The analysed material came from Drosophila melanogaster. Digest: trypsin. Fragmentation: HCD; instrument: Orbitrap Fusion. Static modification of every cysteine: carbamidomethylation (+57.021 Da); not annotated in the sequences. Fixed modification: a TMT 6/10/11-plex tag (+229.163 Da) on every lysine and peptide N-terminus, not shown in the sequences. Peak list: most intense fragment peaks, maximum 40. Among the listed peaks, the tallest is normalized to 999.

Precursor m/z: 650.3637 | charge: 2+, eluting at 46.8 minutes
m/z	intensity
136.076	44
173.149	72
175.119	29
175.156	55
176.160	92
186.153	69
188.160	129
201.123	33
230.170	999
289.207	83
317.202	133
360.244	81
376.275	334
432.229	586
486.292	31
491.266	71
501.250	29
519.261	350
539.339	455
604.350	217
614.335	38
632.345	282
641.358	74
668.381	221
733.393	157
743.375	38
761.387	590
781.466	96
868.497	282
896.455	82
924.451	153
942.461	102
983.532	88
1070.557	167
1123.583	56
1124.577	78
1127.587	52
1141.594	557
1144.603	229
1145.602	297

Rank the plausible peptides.
SDSLEYK
ID confidence: confident

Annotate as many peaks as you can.
immonium Y = 136.076; SL internal = 201.123; cleaved tag = 230.170; a1 = 289.207; b1 = 317.202; y1 = 376.275; b2 = 432.229; a3 = 491.266; b3-18 = 501.250; b3 = 519.261; y2 = 539.339; a4 = 604.350; b4-18 = 614.335; b4 = 632.345; precursor-18(2+) = 641.358; y3 = 668.381; a5 = 733.393; b5-18 = 743.375; b5 = 761.387; y4 = 781.466; y5 = 868.497; a6 = 896.455; b6 = 924.451; y6 = 983.532